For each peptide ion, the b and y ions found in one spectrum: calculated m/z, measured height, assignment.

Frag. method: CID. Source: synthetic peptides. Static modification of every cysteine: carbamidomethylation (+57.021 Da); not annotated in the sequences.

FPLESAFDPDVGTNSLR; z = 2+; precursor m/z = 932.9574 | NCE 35
288.203 1 y2
358.213 2 b3
375.235 1 y3
487.255 7 b4
489.278 1 y4
537.265 1 y10++
574.287 2 b5
590.326 2 y5
645.324 9 b6
646.318 2 y12++
647.347 15 y6
689.833 1 y13++
746.416 21 y7
792.393 5 b7
810.897 2 y15++
859.423 7 y16++
861.442 3 y8
907.420 60 b8
958.495 100 y9
1004.472 1 b9
1073.522 26 y10
1119.499 9 b10
1218.568 6 b11
1220.591 25 y11
1275.589 1 b12
1291.628 9 y12
1376.637 1 b13
1378.660 16 y13
1490.680 1 b14
1507.702 5 y14
1577.712 1 b15
1620.786 3 y15
1690.796 1 b16
1717.839 1 y16

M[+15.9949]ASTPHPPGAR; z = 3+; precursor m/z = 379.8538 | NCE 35
175.119 1 y1
200.619 2 y4++
219.080 27 b2
246.156 1 y2
249.145 100 y5++
303.178 2 y3
306.112 5 b3
317.675 13 y6++
321.139 25 b6++
366.201 37 y7++
369.666 3 b7++
400.230 15 y4
407.159 2 b4
416.725 20 y8++
418.192 1 b8++
446.703 1 b9++
460.241 89 y9++
495.759 55 y10++
497.283 40 y5
504.212 2 b5
634.342 1 y6
641.271 18 b6
731.395 1 y7
832.442 1 y8
835.377 1 b8

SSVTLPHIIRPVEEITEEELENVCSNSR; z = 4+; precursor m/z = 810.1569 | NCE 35
262.151 3 y2
274.140 1 b3
312.132 2 y5++
361.666 3 y6++
361.695 3 b7++
368.889 1 b10+++
375.187 1 b4
376.194 4 y3
401.240 3 b11+++
418.237 3 b8++
418.688 3 y7++
434.263 2 b12+++
463.226 15 y4
474.779 3 b9++
477.277 1 b13+++
483.209 2 y8++
488.271 2 b5
520.291 1 b14+++
539.751 4 y9++
552.830 4 b10++
557.986 1 b15+++
585.324 2 b6
591.668 3 b16+++
601.356 1 b11++
604.272 4 y10++
623.257 52 y5
634.683 4 b17+++
668.794 6 y11++
715.412 8 b13++
720.711 19 b19+++
722.325 12 y6
722.383 12 b7
733.315 10 y12++
758.406 20 b20+++
779.933 8 b14++
783.839 7 y13++
801.420 37 b21+++
801.720 37 y20+++
835.467 5 b8
836.368 25 y7
836.475 25 b15++
839.415 23 y21+++
839.434 23 b22+++
840.381 4 y14++
872.457 100 b23+++
885.101 4 y22+++
886.999 8 b16++
904.902 3 y15++
917.452 6 y23+++
925.800 25 b24+++
948.551 16 b9
951.520 18 b17++
954.811 11 b25+++
955.147 11 y24+++
965.411 15 y8
969.423 11 y16++
992.826 13 b26+++
1016.042 28 b18++
1021.836 2 b27+++
1021.852 2 y26+++
1050.863 14 y27+++
1067.484 2 y18++
1078.495 30 y9
1080.563 67 b19++
1104.652 4 b10
1137.105 26 b20++
1145.534 3 y19++
1201.626 20 b21++
1201.705 20 b11
1202.076 20 y20++
1207.537 1 y10
1258.619 9 y21++
1258.648 9 b22++
1300.774 2 b12
1308.182 3 b23++
1336.580 2 y11
1375.674 1 y23++
1429.816 1 b13
1431.713 1 b25++
1482.740 1 y25++
1488.735 1 b26++
1566.670 1 y13
1575.790 1 y27++

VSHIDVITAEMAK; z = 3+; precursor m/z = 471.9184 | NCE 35
147.113 1 y1
175.099 1 y3++
187.108 1 b2
218.150 1 y2
219.129 1 b4++
239.620 1 y4++
275.139 2 y5++
276.642 1 b5++
324.167 1 b3
325.663 32 y6++
326.177 14 b6++
349.190 3 y3
382.719 51 b7++
431.739 1 y8++
433.243 25 b8++
437.251 1 b4
468.761 1 b9++
478.233 13 y4
489.252 1 y9++
533.282 3 b10++
545.794 1 y10++
549.270 25 y5
552.278 8 b5
598.803 1 b11++
614.324 1 y11++
634.321 3 b12++
650.318 100 y6
651.346 75 b6
657.840 1 y12++
763.402 3 y7
764.430 20 b7
862.470 1 y8
865.478 1 b8
936.515 1 b9
1065.557 1 b10

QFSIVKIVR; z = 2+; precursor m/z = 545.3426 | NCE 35
175.119 14 y1
258.187 15 y4++
274.187 17 y2
276.134 16 b2
307.721 3 y5++
352.211 1 b6++
363.166 8 b3
364.263 6 y6++
387.271 31 y3
407.779 29 y7++
408.753 3 b7++
458.287 19 b8++
476.250 8 b4
481.313 12 y8++
515.366 43 y4
575.319 6 b5
614.435 54 y5
703.414 12 b6
727.519 23 y6
814.551 100 y7
816.498 11 b7
915.566 10 b8
961.619 5 y8

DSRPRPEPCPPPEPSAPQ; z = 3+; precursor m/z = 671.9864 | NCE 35
203.066 1 b2
244.129 12 y2
315.166 1 y3
355.191 1 b6++
359.167 1 b3
419.712 1 b7++
456.220 1 b4
468.238 1 b8++
499.251 3 y5
548.254 2 b9++
596.780 1 b10++
612.321 1 b5
628.294 1 y6
645.306 1 b11++
709.374 1 b6
725.346 1 y7
758.354 11 b13++
779.870 1 y14++
822.399 1 y8
828.396 1 y15++
838.417 1 b7
850.396 5 b15++
885.915 100 b16++
906.446 1 y16++
919.452 1 y9
934.441 5 b17++
935.469 2 b8
949.963 1 y17++
1079.483 1 y10
1095.500 1 b9
1176.535 1 y11
1558.732 1 y14

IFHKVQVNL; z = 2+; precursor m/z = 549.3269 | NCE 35
246.145 6 y2
261.160 5 b2
263.660 1 b4++
313.195 1 b5++
345.213 7 y3
377.224 1 b6++
398.219 14 b3
419.251 100 y7++
426.758 11 b7++
473.272 3 y4
483.780 27 b8++
492.785 26 y8++
526.314 12 b4
572.340 2 y5
625.382 6 b5
700.435 18 y6
753.441 10 b6
837.494 29 y7
852.509 18 b7
966.552 1 b8
984.562 1 y8

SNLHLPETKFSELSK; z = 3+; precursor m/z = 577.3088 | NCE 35
174.118 1 y3++
202.082 9 b2
234.145 4 y2
282.155 1 y5++
283.158 1 b5++
315.166 3 b3
347.229 7 y3
355.690 2 y6++
396.206 1 b7++
419.737 7 y7++
446.730 3 b8++
452.225 12 b4
470.261 100 y8++
476.271 3 y4
510.777 19 b9++
563.304 18 y5
565.309 75 b5
583.309 5 y10++
584.311 3 b10++
627.828 2 b11++
639.851 34 y11++
662.362 2 b6
692.349 10 b12++
708.380 62 y12++
710.372 60 y6
748.891 4 b13++
764.922 26 y13++
791.405 44 b7
792.407 21 b14++
821.944 1 y14++
838.467 6 y7
892.452 12 b8
939.515 5 y8
1020.547 3 b9
1068.557 1 y9
1165.610 13 y10
1167.616 2 b10
1254.648 1 b11
1278.694 1 y11
1383.690 1 b12
1496.774 1 b13

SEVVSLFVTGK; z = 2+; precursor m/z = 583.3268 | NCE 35
204.134 7 y2
217.082 42 b2
305.182 26 y3
316.150 52 b3
404.250 24 y4
415.219 37 b4
475.289 14 y9++
502.251 11 b5
539.811 2 y10++
551.319 40 y5
615.335 14 b6
664.403 23 y6
751.435 100 y7
762.403 15 b7
850.503 94 y8
861.472 17 b8
949.572 91 y9
962.519 17 b9
1019.541 1 b10
1078.614 1 y10

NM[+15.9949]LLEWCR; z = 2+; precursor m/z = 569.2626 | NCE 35
175.119 3 y1
262.086 49 b2
325.639 1 y4++
335.150 22 y2
375.170 47 b3
382.181 1 y5++
438.723 1 y6++
488.254 36 b4
512.241 8 y7++
521.229 58 y3
617.296 20 b5
650.271 100 y4
763.356 79 y5
803.376 7 b6
876.440 91 y6
963.406 6 b7
1023.475 1 y7